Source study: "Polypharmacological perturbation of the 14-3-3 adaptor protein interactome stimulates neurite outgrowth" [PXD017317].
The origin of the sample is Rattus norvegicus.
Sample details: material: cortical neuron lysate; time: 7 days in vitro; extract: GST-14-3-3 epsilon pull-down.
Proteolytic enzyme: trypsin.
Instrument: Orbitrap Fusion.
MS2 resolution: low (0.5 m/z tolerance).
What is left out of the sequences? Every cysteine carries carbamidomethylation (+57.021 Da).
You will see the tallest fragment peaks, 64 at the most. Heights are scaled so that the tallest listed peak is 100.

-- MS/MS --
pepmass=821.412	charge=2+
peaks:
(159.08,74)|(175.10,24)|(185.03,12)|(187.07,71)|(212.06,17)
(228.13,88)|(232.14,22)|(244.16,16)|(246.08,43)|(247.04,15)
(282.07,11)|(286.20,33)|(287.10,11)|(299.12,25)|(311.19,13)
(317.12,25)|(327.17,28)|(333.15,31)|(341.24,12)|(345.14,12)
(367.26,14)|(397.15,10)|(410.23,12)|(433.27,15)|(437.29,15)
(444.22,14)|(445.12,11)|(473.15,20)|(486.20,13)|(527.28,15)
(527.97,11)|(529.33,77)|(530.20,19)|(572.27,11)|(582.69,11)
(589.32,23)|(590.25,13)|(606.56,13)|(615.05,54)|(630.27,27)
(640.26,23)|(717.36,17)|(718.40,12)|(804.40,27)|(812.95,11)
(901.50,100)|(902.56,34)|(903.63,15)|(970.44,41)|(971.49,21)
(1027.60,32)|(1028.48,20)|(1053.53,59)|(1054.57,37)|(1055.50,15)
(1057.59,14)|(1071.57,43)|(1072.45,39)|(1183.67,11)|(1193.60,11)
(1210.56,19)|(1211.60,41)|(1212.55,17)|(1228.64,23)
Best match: SVVQPGEGIADERER
Match confidence: 0.99
Runners-up: none
Modified residues: none | Calculated mass: 1640.8118 Da | Explained intensity: 31% | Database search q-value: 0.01 | Protein: Regulating synaptic membrane exocytosis protein 1 (Rims1, Q9JIR4) | Position in protein: 318-332 | Observed mass: 1640.809 Da | Order not shown by the fragments: S1-V2, P5-E7, G8-D11, E12-E14
Fragment matches: y1 at 175.10 | y4 at 589.32 | y8++ at 473.15 | y11 at 1228.64 | y11++ at 615.05 | b2 at 187.07 | b3 at 286.20 | b11 at 1053.53 | y4-NH3 at 572.27 | y11-H2O at 1210.56 | y11-NH3 at 1211.60 | b4-NH3 at 397.15 | a2 at 159.08 | b11 13C at 1054.57 | y11-NH3 13C at 1212.55